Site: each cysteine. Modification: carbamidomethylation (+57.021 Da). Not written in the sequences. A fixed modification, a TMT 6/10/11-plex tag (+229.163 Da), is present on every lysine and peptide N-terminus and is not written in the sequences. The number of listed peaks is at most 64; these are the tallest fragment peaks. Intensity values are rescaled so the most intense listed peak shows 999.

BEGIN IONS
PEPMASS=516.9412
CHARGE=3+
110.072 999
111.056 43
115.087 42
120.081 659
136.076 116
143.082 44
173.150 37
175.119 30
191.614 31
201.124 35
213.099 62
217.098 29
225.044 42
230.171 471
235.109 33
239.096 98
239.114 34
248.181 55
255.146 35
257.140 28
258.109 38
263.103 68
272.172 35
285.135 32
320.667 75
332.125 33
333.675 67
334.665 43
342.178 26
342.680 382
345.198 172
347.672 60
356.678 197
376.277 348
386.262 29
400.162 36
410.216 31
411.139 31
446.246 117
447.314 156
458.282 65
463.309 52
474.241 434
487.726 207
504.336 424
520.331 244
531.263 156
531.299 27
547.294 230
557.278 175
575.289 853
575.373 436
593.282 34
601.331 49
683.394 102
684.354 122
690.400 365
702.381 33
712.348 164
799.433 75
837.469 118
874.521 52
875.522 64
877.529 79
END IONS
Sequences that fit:
* N(+0.98)ETHFDAGAK (99%)
Modified residues: deamidation on N1 | Elemental formula: C62[13C]8H107N15[15N]2O22 | Calculated monoisotopic mass: 1547.7986 Da | Explained intensity: 73% | Taxon: Mus musculus
Assignments: 110.072: imm H, 120.081: imm F, 230.171: cleaved tag, 235.109: internal FD-CO, 239.114: internal TH, 257.140: internal HF-CO, 263.103: internal FD, 285.135: internal HF, 345.198: b(1), 347.672: b(4)-H2O²⁺, 356.678: b(4)²⁺, 376.277: y(1), 400.162: internal HFD, 446.246: a(2), 447.314: y(2), 474.241: b(2), 487.726: b(6)²⁺, 504.336: y(3), 547.294: a(3), 557.278: b(3)-H2O, 575.289: b(3), 575.373: y(4), 684.354: a(4), 690.400: y(5), 712.348: b(4), 837.469: y(6)

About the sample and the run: The sample was sourced from Mus musculus. The sample: strain: C57BL/6J; material: pancreatic islets.